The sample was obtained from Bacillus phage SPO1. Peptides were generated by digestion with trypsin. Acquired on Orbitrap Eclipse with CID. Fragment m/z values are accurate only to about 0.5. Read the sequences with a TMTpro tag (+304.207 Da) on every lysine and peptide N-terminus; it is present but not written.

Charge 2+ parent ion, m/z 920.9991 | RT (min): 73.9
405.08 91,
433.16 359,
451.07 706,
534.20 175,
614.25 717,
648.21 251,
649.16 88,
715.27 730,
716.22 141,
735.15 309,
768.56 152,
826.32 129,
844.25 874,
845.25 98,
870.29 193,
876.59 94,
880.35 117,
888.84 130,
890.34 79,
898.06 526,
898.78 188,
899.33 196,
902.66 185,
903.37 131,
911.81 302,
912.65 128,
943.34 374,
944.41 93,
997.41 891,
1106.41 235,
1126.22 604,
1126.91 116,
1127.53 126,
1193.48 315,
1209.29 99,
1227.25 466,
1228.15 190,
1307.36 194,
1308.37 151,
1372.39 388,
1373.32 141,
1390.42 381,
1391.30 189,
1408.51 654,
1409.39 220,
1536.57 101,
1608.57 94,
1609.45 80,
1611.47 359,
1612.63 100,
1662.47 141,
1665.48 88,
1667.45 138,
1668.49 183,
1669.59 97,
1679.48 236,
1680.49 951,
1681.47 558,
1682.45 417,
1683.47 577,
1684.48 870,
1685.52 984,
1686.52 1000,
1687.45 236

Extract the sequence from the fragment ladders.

The precursor, m/z 920.9991 with charge state 2+, has neutral mass 1839.984 Da.

y ions read from the C-terminal end; the starting point is water plus a proton (19.018):
y1 451.07: +432.05 = K(+304.21)
y2 614.25: +163.18 = Y
y3 715.27: +101.02 = T
y4 844.25: +128.98 = E
y5 943.34: +99.09 = V
y6 1106.41: +163.07 = Y
y7 1193.48: +87.07 = S
y8 1307.36: +113.88 = N
y9 1408.51: +101.15 = T
Subtracting the last y ion from MH+: 432.48 = Q with the terminal +304.21

Stepping through the b ions from the N-terminus, beginning from a proton (1.007):
b1 433.16: +432.15 = Q with the terminal +304.21
b2 534.20: +101.04 = T
b3 648.21: +114.01 = N
b4 735.15: +86.94 = S
b5 898.06: +162.91 = Y
b6 997.41: +99.35 = V
b7 1126.22: +128.81 = E
b8 1227.25: +101.03 = T
b9 1390.42: +163.17 = Y
Mass difference, last b ion to MH+ minus H2O: 432.56 = K(+304.21)

We match the spectrum to QTNSYVETYK, calculated mass 1839.986 Da.

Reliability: very strong, 99%
Peaks accounted for: 997.41 -> b6+ | 844.25 -> y4+ | 715.27 -> y3+ | 614.25 -> y2+ | 451.07 -> y1+ | 1408.51 -> y9+ | 1126.22 -> b7+ | 898.06 -> b5+ | 1227.25 -> b8+ | 1372.39 -> b9-H2O+ | 1390.42 -> b9+ | 943.34 -> y5+ | 433.16 -> b1+ | 1193.48 -> y7+ | 735.15 -> b4+ | 911.81 -> precursor-H2O++ | 648.21 -> b3+ | 1106.41 -> y6+ | 1409.39 -> y9+ 13C | 1307.36 -> y8+ | 870.29 -> a5+ | 1228.15 -> b8+ 13C | 1391.30 -> b9+ 13C | 534.20 -> b2+ | 1308.37 -> y8+ 13C | 716.22 -> y3+ 13C | 1373.32 -> b9-H2O+ 13C | 826.32 -> y4-H2O+ | 880.35 -> b5-H2O+ | 1209.29 -> b8-H2O+ | 845.25 -> y4+ 13C | 944.41 -> y5+ 13C | 405.08 -> a1+ | 649.16 -> b3+ 13C